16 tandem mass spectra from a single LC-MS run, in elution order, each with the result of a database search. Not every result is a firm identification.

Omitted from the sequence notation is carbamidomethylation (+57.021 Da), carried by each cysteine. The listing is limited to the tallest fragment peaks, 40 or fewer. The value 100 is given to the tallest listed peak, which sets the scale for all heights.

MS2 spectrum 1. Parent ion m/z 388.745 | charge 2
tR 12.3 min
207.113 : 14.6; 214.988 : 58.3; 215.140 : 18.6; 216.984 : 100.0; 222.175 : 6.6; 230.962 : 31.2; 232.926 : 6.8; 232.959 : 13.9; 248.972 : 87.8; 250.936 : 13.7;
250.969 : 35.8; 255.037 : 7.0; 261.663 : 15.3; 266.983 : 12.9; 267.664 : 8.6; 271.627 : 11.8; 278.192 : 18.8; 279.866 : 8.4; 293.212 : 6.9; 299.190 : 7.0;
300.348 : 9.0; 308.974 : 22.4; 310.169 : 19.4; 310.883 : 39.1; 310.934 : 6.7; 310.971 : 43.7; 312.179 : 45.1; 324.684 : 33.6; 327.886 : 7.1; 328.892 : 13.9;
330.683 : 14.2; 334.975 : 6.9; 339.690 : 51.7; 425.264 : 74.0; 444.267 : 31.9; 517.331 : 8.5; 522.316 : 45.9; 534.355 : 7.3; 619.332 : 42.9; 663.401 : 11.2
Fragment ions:
m/z 222.175: y2+ +AK(+4)
m/z 293.212: y3+ +A
m/z 534.355: y5+ +QL
m/z 663.401: y6+ +E
m/z 517.331: y5-NH3+
m/z 215.140: a2+
Putative peptide: LEQLAAK(+4)
Estimated confidence: moderate

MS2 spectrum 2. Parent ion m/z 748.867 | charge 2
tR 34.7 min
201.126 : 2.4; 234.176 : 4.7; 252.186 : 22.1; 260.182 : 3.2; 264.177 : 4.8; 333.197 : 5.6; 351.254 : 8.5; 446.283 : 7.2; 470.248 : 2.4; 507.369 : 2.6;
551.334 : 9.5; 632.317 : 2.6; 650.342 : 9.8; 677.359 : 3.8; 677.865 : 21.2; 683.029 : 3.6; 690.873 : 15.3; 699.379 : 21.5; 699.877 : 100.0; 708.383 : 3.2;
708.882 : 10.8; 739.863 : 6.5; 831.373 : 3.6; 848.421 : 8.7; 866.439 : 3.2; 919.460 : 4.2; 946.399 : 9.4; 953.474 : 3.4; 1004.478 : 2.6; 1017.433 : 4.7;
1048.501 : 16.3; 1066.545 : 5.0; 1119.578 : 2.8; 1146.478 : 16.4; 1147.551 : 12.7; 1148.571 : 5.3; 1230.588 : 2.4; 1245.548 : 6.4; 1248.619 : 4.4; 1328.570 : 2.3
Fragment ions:
m/z 252.186: y2+ +TK(+4)
m/z 351.254: y3+ +V
m/z 551.334: y5+ +AE
m/z 866.439: y8+ +AED
m/z 953.474: y9+ +S
m/z 264.177: b2+ +R(+6)T
m/z 831.373: b7+
m/z 946.399: b8+ +D
m/z 1017.433: b9+ +A
m/z 1146.478: b10+ +E
m/z 1245.548: b11+ +V
m/z 234.176: y2-H2O+
m/z 333.197: b3-H3PO4+
m/z 446.283: b4-H3PO4+
m/z 848.421: b8-H3PO4+
m/z 919.460: b9-H3PO4+
m/z 1048.501: b10-H3PO4+
m/z 1248.619: b12-H3PO4+
m/z 699.877: p-H3PO4++
m/z 739.863: p-H2O++
m/z 201.126: internal LS
Putative peptide: R(+6)TS(ph)LSAEDAEVTK(+4)
Estimated confidence: strong
Calculated monoisotopic mass: 1495.7165 Da | Matched intensity: 65%

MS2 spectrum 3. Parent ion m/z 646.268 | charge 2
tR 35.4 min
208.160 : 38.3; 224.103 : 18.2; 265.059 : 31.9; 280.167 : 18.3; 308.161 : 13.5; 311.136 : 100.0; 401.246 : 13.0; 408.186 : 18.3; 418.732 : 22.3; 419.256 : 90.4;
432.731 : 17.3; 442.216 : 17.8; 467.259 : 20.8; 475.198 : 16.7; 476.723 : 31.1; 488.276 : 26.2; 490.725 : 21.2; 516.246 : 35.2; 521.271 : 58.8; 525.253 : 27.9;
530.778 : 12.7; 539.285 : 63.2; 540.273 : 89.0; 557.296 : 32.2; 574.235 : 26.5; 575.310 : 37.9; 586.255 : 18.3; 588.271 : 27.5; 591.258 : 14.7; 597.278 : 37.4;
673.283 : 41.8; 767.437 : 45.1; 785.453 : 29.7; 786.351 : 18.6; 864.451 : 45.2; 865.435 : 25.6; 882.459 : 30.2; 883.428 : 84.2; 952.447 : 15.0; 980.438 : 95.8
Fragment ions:
m/z 208.160: y2+ +GK(+4)
m/z 419.256: y4+ +PN
m/z 586.255: y5+ +S(ph)
m/z 673.283: y6+ +S
m/z 883.428: y8+ +PL
m/z 442.216: y8++
m/z 401.246: y4-H2O+
m/z 488.276: y5-H3PO4+
m/z 575.310: y6-H3PO4+
m/z 785.453: y8-H3PO4+
m/z 952.447: y9-H3PO4+
m/z 476.723: y9-H3PO4++
m/z 525.253: y10-H3PO4++
m/z 224.103: b3-H2O+
m/z 311.136: b4-H3PO4+
m/z 408.186: b5-H3PO4+
m/z 521.271: b6-H3PO4+
m/z 597.278: p-H3PO4++
m/z 265.059: internal PS(ph)
m/z 475.198: internal PS(ph)PL
Putative peptide: SGPS(ph)PLSS(ph)PNGK(+4)
Estimated confidence: very strong
Calculated monoisotopic mass: 1290.5196 Da | Matched intensity: 53%

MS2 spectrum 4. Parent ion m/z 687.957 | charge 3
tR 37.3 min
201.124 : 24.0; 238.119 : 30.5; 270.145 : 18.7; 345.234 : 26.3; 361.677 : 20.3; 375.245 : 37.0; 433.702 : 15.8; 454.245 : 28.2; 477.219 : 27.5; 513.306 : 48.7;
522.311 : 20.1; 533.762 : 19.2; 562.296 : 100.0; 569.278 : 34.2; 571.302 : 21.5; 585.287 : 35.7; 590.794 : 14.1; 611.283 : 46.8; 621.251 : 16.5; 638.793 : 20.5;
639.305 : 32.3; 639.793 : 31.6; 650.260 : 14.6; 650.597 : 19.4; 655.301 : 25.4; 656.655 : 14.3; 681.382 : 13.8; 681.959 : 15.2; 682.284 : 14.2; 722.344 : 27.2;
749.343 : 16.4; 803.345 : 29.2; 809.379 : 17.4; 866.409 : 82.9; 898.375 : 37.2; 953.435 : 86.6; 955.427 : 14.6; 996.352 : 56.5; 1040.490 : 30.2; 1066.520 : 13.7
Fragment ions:
m/z 454.245: y4+
m/z 585.287: y5+ +M
m/z 722.344: y6+ +H
m/z 361.677: y6++
m/z 809.379: y7+ +S
m/z 866.409: y8+ +G
m/z 433.702: y8++
m/z 953.435: y9+ +S
m/z 477.219: y9++
m/z 1066.520: y10+ +L
m/z 533.762: y10++
m/z 621.251: y17+++
m/z 650.260: y18+++ +S
m/z 201.124: b2+ +LS
m/z 996.352: b9+
m/z 803.345: y15-H3PO4++
m/z 270.145: b3-H2O+
m/z 898.375: b9-H3PO4+
m/z 655.301: p-H3PO4+++
m/z 681.959: p-H2O+++
m/z 682.284: p-NH3+++
m/z 650.597: y18+++ isotope
Putative peptide: LSSAHS(ph)MSDLSGSHMSSEK(+4)
Estimated confidence: weak
Competing matches: LSS(ph)AHSMSDLSGSHMSSEK(+4) - very weak; LSSAHSMS(ph)DLSGSHMSSEK(+4) - very weak

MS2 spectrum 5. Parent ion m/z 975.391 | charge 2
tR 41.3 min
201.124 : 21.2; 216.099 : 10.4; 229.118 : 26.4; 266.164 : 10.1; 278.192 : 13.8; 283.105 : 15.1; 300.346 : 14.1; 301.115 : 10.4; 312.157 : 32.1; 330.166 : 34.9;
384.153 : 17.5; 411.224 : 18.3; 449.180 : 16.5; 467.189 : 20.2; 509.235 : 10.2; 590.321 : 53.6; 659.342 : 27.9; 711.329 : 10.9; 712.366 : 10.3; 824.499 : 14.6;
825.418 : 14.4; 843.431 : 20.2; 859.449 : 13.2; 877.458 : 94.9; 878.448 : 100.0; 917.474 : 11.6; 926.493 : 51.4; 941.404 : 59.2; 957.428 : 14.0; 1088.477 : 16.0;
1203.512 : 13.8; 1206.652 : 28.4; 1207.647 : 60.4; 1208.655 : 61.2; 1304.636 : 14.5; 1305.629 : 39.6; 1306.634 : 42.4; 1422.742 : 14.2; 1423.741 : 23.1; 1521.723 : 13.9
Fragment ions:
m/z 590.321: y6+
m/z 941.404: y9+ +PSS(ph)
m/z 1088.477: y10+ +F
m/z 1203.512: y11+ +D
m/z 301.115: b3+ +EGN
m/z 659.342: y7-H3PO4+
m/z 843.431: y9-H3PO4+
m/z 283.105: b3-H2O+
m/z 384.153: b4-H2O+
Putative peptide: EGNTTEDDFPSS(ph)PGNGNK(+4)
Estimated confidence: strong
Calculated monoisotopic mass: 1948.7626 Da | Matched intensity: 21%

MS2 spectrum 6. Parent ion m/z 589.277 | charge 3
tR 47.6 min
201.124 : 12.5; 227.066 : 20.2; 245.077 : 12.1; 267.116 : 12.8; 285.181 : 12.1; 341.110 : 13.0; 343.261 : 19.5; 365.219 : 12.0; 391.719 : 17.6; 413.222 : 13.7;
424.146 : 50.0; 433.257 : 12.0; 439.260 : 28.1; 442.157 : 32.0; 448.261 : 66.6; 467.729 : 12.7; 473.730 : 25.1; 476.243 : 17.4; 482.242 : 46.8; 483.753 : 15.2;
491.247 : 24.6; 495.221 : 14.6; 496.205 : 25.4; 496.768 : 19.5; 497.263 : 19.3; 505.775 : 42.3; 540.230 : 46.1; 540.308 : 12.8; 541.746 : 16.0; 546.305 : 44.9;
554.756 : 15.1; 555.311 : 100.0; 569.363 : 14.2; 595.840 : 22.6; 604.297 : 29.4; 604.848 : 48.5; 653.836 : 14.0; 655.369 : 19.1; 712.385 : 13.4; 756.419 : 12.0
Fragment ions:
m/z 343.261: y2+ +R(+6)R(+6)
m/z 569.363: y4+ +PE
m/z 285.181: y4++
m/z 604.297: y10++
m/z 653.836: y11++ +V
m/z 245.077: b2+ +ED
m/z 391.719: y7-H3PO4++
m/z 448.261: y8-H3PO4++
m/z 505.775: y9-H3PO4++
m/z 555.311: y10-H3PO4++
m/z 604.848: y11-H3PO4++
m/z 655.369: y12-H3PO4++
m/z 712.385: y13-H3PO4++
m/z 227.066: b2-H2O+
m/z 341.110: b3-H2O+
m/z 442.157: b4-H2O+
m/z 201.124: internal TV
Putative peptide: EDNTVVDIGSS(ph)PER(+6)R(+6)
Estimated confidence: moderate
Competing matches: EDNTVVDIGS(ph)SPER(+6)R(+6) - very weak

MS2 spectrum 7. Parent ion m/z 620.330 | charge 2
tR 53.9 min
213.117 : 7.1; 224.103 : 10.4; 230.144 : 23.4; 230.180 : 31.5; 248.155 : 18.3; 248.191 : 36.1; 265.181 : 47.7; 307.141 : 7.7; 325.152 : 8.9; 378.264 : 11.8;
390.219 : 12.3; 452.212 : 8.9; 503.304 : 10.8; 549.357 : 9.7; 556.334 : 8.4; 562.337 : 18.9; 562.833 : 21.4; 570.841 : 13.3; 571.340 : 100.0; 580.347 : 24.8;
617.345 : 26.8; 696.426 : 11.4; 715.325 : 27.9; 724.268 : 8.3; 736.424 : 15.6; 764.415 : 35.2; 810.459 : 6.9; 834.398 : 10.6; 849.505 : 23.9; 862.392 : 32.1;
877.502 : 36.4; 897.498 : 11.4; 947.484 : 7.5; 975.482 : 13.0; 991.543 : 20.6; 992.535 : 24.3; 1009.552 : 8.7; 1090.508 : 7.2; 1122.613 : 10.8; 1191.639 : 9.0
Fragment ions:
m/z 265.181: y2+ +NK(+4)
m/z 378.264: y3+ +L
m/z 715.325: b6+
m/z 862.392: b7+ +F
m/z 975.482: b8+ +L
m/z 248.155: y2-NH3+
m/z 390.219: b4-H3PO4+
m/z 503.304: b5-H3PO4+
m/z 617.345: b6-H3PO4+
m/z 764.415: b7-H3PO4+
m/z 877.502: b8-H3PO4+
m/z 991.543: b9-H3PO4+
m/z 834.398: a7+
m/z 947.484: a8+
m/z 571.340: p-H3PO4++
Putative peptide: R(+6)ASS(ph)LNFLNK(+4)
Estimated confidence: moderate
Competing matches: R(+6)AS(ph)SLNFLNK(+4) - very weak

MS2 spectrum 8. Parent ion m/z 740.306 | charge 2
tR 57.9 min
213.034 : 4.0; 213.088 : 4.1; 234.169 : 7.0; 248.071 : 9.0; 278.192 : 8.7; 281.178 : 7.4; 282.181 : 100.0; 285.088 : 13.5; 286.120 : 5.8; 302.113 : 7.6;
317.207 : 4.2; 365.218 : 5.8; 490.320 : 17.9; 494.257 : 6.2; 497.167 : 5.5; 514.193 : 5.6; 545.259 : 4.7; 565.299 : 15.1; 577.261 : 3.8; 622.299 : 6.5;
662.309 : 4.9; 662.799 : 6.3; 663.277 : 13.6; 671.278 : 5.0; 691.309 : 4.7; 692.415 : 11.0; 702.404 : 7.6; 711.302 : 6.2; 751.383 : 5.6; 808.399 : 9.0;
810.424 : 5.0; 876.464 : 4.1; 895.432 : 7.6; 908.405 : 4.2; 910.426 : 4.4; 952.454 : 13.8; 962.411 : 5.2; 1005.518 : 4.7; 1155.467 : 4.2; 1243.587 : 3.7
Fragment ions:
m/z 490.320: y4+
m/z 702.404: y6+ +PD
m/z 876.464: y8+ +SS
m/z 1005.518: y9+ +E
m/z 494.257: y9-H2O++
m/z 691.309: p-H3PO4++
Putative peptide: S(ph)CFESSPDPELK(+4)
Estimated confidence: weak
Competing matches: SCFESS(ph)PDPELK(+4) - very weak; SCFES(ph)SPDPELK(+4) - very weak

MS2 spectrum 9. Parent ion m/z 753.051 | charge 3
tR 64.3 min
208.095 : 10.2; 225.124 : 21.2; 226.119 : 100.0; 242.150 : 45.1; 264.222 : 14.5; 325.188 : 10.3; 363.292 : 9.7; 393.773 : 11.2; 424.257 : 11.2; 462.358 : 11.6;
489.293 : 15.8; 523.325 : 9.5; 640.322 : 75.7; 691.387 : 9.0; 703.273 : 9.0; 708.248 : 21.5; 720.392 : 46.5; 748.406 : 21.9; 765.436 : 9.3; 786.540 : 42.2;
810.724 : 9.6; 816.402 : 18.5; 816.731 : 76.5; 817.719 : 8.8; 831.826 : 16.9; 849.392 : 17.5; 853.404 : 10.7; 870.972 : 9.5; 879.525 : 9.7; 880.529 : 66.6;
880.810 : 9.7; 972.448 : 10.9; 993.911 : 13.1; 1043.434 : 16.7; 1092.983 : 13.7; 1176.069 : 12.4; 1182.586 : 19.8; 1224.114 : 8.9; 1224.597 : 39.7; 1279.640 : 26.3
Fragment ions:
m/z 972.448: y8+
m/z 1182.586: y10+ +PL
m/z 1279.640: y11+ +P
m/z 640.322: y11++
m/z 691.387: b7-H3PO4+
m/z 748.406: b8-H3PO4+
m/z 880.529: b9-H3PO4+
m/z 489.293: b10-H3PO4++
m/z 720.392: p-H3PO4+++
Putative peptide: R(+6)LSSAS(ph)TGK(+4)PPLSVEDDFEK(+4)
Estimated confidence: very weak
Competing matches: R(+6)LSS(ph)ASTGK(+4)PPLSVEDDFEK(+4) - very weak; R(+6)LS(ph)SASTGK(+4)PPLSVEDDFEK(+4) - very weak; R(+6)LSSAST(ph)GK(+4)PPLSVEDDFEK(+4) - very weak

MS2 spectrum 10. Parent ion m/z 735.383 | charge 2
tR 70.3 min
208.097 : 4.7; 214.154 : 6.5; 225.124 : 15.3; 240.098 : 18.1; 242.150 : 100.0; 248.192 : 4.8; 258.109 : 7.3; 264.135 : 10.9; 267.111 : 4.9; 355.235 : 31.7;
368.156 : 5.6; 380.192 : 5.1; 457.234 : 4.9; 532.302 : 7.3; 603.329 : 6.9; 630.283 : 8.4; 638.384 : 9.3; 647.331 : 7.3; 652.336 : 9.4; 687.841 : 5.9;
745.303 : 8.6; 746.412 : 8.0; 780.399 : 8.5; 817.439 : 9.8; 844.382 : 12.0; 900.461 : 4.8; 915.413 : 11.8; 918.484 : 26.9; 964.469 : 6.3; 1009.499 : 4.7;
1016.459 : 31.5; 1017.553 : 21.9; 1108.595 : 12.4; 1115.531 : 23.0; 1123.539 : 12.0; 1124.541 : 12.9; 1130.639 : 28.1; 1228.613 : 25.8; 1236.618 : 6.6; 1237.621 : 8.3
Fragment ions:
m/z 248.192: y2+ +PK(+4)
m/z 630.283: y6+
m/z 745.303: y7+ +D
m/z 844.382: y8+ +V
m/z 915.413: y9+ +A
m/z 1016.459: y10+ +T
m/z 1115.531: y11+ +V
m/z 1228.613: y12+ +I
m/z 242.150: b2+ +IQ
m/z 355.235: b3+ +I
m/z 532.302: y6-H3PO4+
m/z 647.331: y7-H3PO4+
m/z 817.439: y9-H3PO4+
m/z 918.484: y10-H3PO4+
m/z 1017.553: y11-H3PO4+
m/z 1130.639: y12-H3PO4+
m/z 225.124: b2-NH3+
m/z 214.154: a2+
Putative peptide: IQIVTAVDASGS(ph)PK(+4)
Estimated confidence: moderate
Competing matches: IQIVTAVDAS(ph)GSPK(+4) - very weak

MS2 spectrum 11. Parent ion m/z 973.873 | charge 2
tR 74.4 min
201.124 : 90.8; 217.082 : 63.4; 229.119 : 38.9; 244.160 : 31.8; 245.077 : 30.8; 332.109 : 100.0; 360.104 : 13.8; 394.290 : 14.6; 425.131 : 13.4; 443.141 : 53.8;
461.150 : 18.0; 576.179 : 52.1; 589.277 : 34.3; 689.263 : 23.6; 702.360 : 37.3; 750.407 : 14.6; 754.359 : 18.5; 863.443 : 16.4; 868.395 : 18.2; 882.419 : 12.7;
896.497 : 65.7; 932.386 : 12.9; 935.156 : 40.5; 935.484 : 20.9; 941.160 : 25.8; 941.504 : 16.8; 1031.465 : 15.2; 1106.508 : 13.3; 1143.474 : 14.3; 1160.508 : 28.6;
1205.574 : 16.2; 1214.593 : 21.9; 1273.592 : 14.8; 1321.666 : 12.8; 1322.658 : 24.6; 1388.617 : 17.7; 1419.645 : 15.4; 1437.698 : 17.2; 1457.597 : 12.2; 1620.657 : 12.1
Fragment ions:
m/z 229.119: b2+ +DI
m/z 754.359: b6+
m/z 868.395: b7+ +N
m/z 1031.465: b8+ +Y
m/z 1160.508: b9+ +E
m/z 1273.592: b10+ +L
m/z 1388.617: b11+ +D
m/z 217.082: y2-H3PO4+
m/z 332.109: y3-H3PO4+
m/z 461.150: y4-H3PO4+
m/z 576.179: y5-H3PO4+
m/z 689.263: y6-H3PO4+
m/z 1457.597: y12-H3PO4+
m/z 1620.657: y13-H3PO4+
m/z 1143.474: b9-NH3+
m/z 201.124: a2+
m/z 245.077: internal DE
m/z 360.104: internal DED
Putative peptide: DIYDK(+4)DNYELDEDT(ph)D
Estimated confidence: very strong
Calculated monoisotopic mass: 1945.7292 Da | Matched intensity: 52%

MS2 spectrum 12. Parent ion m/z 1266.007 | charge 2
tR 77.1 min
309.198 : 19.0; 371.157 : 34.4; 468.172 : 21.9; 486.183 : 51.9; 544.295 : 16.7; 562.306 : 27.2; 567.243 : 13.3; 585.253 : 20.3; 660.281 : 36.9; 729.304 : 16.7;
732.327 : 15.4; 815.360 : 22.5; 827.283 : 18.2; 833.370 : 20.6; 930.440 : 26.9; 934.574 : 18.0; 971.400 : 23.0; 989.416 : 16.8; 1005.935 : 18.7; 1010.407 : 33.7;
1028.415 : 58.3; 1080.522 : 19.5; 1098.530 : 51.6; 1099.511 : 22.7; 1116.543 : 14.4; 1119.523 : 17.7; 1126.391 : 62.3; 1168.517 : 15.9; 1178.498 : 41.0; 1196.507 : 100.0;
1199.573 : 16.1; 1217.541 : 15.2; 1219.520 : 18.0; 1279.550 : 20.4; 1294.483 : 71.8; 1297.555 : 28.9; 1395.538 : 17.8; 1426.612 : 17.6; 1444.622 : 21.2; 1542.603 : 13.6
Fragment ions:
m/z 309.198: y2+ +QR(+6)
m/z 827.283: y6+
m/z 1126.391: y9+ +PSD
m/z 1294.483: y11+ +PA
m/z 1395.538: y12+ +T
m/z 1542.603: y13+ +F
m/z 660.281: b7+
m/z 989.416: b10+ +DDV
m/z 562.306: y5-H3PO4+
m/z 729.304: y6-H3PO4+
m/z 1028.415: y9-H3PO4+
m/z 1196.507: y11-H3PO4+
m/z 1297.555: y12-H3PO4+
m/z 1444.622: y13-H3PO4+
m/z 971.400: b10-H2O+
m/z 1219.520: b12-H2O+
m/z 371.157: internal PGTD
m/z 486.183: internal PGTDD
m/z 585.253: internal PGTDDV
Putative peptide: ETSSPGTDDVFTPAPSDS(ph)PS(ph)SQR(+6)
Estimated confidence: strong
Calculated monoisotopic mass: 2529.9881 Da | Matched intensity: 59%

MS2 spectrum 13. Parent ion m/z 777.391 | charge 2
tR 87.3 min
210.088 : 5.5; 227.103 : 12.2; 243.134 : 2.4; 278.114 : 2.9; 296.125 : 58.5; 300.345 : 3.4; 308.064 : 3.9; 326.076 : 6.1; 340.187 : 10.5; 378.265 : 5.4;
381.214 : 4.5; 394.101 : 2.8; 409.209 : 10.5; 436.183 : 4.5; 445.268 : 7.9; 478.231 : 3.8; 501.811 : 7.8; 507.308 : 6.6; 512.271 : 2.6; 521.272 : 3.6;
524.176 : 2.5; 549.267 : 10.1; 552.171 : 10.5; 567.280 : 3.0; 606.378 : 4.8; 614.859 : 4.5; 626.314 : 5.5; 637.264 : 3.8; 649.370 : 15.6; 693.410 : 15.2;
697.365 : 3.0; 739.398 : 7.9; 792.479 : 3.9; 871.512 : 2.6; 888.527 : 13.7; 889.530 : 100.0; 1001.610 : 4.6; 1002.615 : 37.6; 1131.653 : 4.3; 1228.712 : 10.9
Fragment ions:
m/z 378.265: y3+ +NIK(+4)
m/z 507.308: y4+ +E
m/z 606.378: y5+ +V
m/z 693.410: y6+ +S
m/z 792.479: y7+ +V
m/z 889.530: y8+ +P
m/z 445.268: y8++
m/z 1002.615: y9+ +L
m/z 501.811: y9++
m/z 1131.653: y10+ +E
m/z 1228.712: y11+ +P
m/z 614.859: y11++
m/z 326.076: b3+ +ASS(ph)
m/z 552.171: b5+ +PE
m/z 871.512: y8-H2O+
m/z 649.370: y12-H3PO4++
m/z 308.064: b3-H2O+
m/z 567.280: b6-H3PO4+
m/z 524.176: a5+
m/z 227.103: internal PE
m/z 243.134: internal EL
m/z 340.187: internal PEL
m/z 394.101: internal S(ph)PE
m/z 512.271: internal PVSVE
m/z 626.314: internal PVSVEN
Putative peptide: ASS(ph)PELPVSVENIK(+4)
Estimated confidence: very strong
Calculated monoisotopic mass: 1552.7688 Da | Matched intensity: 67%

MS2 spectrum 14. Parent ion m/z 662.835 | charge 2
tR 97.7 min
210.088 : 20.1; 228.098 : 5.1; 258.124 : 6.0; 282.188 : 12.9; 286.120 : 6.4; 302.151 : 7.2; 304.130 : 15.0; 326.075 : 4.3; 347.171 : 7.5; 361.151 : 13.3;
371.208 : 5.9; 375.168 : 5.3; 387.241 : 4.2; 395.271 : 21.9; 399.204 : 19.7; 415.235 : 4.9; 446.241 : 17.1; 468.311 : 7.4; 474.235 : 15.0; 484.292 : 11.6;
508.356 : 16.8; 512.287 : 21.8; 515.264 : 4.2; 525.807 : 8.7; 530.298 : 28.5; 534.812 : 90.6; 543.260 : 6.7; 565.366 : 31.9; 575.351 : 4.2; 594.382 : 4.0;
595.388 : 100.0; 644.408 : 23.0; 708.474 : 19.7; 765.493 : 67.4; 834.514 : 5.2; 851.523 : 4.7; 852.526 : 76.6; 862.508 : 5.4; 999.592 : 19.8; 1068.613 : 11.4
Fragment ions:
m/z 282.188: y2+ +TR(+6)
m/z 395.271: y3+ +L
m/z 508.356: y4+ +I
m/z 595.388: y5+ +S
m/z 708.474: y6+ +I
m/z 765.493: y7+ +G
m/z 852.526: y8+ +S
m/z 999.592: y9+ +F
m/z 326.075: b3+ +ASS(ph)
m/z 834.514: y8-H2O+
m/z 1068.613: y10-H3PO4+
m/z 534.812: y10-H3PO4++
m/z 228.098: b3-H3PO4+
m/z 375.168: b4-H3PO4+
Putative peptide: ASS(ph)FSGISILTR(+6)
Estimated confidence: strong
Competing matches: AS(ph)SFSGISILTR(+6) - very weak
Calculated monoisotopic mass: 1323.6531 Da | Matched intensity: 60%

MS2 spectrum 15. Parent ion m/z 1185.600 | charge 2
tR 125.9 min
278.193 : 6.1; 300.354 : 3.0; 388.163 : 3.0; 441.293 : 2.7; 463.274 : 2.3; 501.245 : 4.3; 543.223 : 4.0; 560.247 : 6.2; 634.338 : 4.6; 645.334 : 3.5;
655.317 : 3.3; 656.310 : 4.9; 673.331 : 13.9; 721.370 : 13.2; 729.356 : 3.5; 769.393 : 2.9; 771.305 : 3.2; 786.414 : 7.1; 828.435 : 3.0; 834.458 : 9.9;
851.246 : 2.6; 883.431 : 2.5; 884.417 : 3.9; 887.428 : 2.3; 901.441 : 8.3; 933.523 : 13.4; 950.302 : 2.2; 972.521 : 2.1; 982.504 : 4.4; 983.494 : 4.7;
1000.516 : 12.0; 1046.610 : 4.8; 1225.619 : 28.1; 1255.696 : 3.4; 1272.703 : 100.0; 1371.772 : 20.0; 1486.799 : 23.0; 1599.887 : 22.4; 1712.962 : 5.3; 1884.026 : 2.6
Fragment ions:
m/z 278.193: y2+ +PR(+6)
m/z 463.274: y4+ +GQ
m/z 634.338: y6+ +GN
m/z 721.370: y7+ +S
m/z 834.458: y8+ +I
m/z 933.523: y9+ +V
m/z 1046.610: y10+ +I
m/z 1272.703: y12+ +PE
m/z 1371.772: y13+ +V
m/z 1486.799: y14+ +D
m/z 1599.887: y15+ +L
m/z 1712.962: y16+ +I
m/z 1884.026: y18+ +GN
m/z 771.305: b7+
m/z 560.247: b6-H3PO4+
m/z 673.331: b7-H3PO4+
m/z 786.414: b8-H3PO4+
m/z 901.441: b9-H3PO4+
m/z 1000.516: b10-H3PO4+
Putative peptide: T(ph)ASFGNILDVPEIVISGNGQPR(+6)
Estimated confidence: weak
Competing matches: TAS(ph)FGNILDVPEIVISGNGQPR(+6) - weak

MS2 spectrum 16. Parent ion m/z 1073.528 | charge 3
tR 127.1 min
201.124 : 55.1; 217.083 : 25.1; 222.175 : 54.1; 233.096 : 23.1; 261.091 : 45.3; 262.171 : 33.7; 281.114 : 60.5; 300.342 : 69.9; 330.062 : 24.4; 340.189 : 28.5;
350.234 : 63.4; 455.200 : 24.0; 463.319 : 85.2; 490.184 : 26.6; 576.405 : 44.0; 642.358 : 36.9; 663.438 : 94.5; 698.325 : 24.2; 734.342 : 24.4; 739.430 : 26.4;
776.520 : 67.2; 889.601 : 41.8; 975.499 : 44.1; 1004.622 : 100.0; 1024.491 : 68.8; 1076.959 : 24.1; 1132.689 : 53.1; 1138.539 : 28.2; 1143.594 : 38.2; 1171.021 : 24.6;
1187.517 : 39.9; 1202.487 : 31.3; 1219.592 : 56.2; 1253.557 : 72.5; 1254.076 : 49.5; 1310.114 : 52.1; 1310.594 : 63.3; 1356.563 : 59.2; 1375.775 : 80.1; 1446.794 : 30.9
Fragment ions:
m/z 222.175: y2+ +AK(+4)
m/z 350.234: y3+ +Q
m/z 463.319: y4+ +L
m/z 576.405: y5+ +L
m/z 663.438: y6+ +S
m/z 776.520: y7+ +L
m/z 889.601: y8+ +L
m/z 1004.622: y9+ +D
m/z 1132.689: y10+ +Q
m/z 1375.775: y12+ +DQ
m/z 201.124: b2+ +LS
m/z 1356.563: b13+
m/z 217.083: internal SE
Putative peptide: LSDS(ph)TTGADSLLDISSEADQQDLLSLLQAK(+4)
Estimated confidence: very weak
Competing matches: LSDSTTGADS(ph)LLDISSEADQQDLLSLLQAK(+4) - very weak; LSDST(ph)TGADSLLDISSEADQQDLLSLLQAK(+4) - very weak; LSDSTT(ph)GADSLLDISSEADQQDLLSLLQAK(+4) - very weak

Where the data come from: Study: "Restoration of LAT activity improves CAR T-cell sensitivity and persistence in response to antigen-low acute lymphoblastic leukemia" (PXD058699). Sampled organism(s): Homo sapiens. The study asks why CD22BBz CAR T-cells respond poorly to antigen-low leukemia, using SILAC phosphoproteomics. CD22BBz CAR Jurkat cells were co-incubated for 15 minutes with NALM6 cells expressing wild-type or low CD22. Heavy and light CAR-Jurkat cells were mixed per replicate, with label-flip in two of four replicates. Experimental condition: strain: Jurkat (CD22BBz CAR clone) co-incubated with NALM6; material: cells; time: 15 min co-incubation; extract: phosphopeptides (TiO2 and Fe-NTA enrichment); fraction: high pH fraction 6. Proteolysis: trypsin. MS instrument: Q Exactive HF-X | fragmentation: HCD.